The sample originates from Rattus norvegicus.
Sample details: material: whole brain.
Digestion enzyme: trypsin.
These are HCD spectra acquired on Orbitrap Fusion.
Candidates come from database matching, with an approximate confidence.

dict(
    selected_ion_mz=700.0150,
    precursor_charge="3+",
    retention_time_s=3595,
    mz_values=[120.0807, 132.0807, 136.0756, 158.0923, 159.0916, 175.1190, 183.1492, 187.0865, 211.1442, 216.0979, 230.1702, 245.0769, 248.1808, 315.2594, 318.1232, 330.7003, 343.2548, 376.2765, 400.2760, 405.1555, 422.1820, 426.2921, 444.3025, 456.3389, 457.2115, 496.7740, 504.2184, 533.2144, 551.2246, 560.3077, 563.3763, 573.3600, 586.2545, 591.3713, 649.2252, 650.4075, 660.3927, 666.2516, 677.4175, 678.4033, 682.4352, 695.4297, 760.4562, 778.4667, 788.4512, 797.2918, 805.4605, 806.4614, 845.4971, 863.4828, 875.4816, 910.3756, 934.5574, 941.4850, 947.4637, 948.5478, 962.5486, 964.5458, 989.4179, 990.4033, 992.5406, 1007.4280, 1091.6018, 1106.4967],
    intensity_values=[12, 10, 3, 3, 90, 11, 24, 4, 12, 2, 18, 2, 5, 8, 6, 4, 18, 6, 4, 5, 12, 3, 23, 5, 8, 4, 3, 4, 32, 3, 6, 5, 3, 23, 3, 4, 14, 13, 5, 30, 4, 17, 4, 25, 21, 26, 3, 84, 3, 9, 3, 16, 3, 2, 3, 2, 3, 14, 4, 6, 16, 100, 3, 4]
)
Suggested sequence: [TMT6plex]-ITFSQWVPLMDESC[Carbamidomethyl]R
Conf.: 99%
Modified residues: a TMT 6/10/11-plex tag on the N-terminus and carbamidomethylation on C14 | Molecular formula: C90[13C]4H145N22[15N]O27S2 | Calculated mass: 2097.0226 Da | Matched intensity: 87% | Bonds covered: 13 of 14 | Protein match: Bifunctional epoxide hydrolase 2 (Ephx2, P80299) | Protein positions: 58-72 | Species: Rattus norvegicus | Neutral mass: 2097.023 Da | Residues the ladder does not order: S13-C14
Annotated peaks:
120.0807: imm. F
158.0923: y1-NH3
159.0916: imm. W
175.1190: y1
183.1492: PL-CO internal
211.1442: PL internal
216.0979: SQ internal
230.1702: tag ion
245.0769: DE internal
315.2594: a1
318.1232: y2-NH3
343.2548: b1
405.1555: y3-NH3
422.1820: y3
426.2921: b2-H2O
444.3025: b2
457.2115: PLMD internal
504.2184: y8^2
533.2144: y4-H2O
551.2246: y4
563.3763: a3
573.3600: b3-H2O
586.2545: PLMDE internal
591.3713: b3
649.2252: y5-NH3
650.4075: a4
660.3927: b4-H2O
666.2516: y5
678.4033: b4
778.4667: a5
788.4512: b5-H2O
797.2918: y6
806.4614: b5
910.3756: y7
964.5458: a6
989.4179: y8-H2O
990.4033: y8-NH3
992.5406: b6
1007.4280: y8
1091.6018: b7
1106.4967: y9